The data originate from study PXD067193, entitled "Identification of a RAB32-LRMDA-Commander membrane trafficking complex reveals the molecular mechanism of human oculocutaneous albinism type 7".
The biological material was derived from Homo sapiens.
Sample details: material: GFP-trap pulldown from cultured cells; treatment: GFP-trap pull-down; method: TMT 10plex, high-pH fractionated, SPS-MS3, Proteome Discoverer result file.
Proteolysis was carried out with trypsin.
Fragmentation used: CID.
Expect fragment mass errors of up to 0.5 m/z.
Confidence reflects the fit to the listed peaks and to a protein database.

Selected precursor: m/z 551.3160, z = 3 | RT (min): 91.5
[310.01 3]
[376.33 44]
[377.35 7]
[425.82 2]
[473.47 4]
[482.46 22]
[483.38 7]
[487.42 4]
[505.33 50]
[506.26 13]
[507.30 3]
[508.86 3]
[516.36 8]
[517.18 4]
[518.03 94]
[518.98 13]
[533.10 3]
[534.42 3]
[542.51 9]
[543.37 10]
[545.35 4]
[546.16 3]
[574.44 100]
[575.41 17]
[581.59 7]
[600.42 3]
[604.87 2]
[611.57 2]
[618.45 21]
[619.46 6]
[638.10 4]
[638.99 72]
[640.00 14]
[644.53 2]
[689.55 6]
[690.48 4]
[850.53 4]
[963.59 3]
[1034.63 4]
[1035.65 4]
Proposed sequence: (tmt)-TSMETALALEK(tmt) (confidence 0.99)
Modifications: a TMT 6/10/11-plex tag on the N-terminus and a TMT 6/10/11-plex tag on K11
Chemical formula: C66[13C]8H128N14[15N]2O23S
Share of listed intensity explained: 80%
Bond coverage: 5 of 10
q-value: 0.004
Order not shown by the fragments: T1-A6
Ion assignments:
376.33  y1
377.35  y1+i
425.82  b6^2
473.47  b7-H2O^2
482.46  b7^2
487.42  y2-H2O
505.33  y2
506.26  y2+i
508.86  b8-H2O^2
518.03  b8^2
543.37  y8-H2O^2
574.44  b9^2
600.42  y3-H2O
618.45  y3
619.46  y3+i
638.99  b10^2
689.55  y4
850.53  b6
963.59  b7
1034.63  b8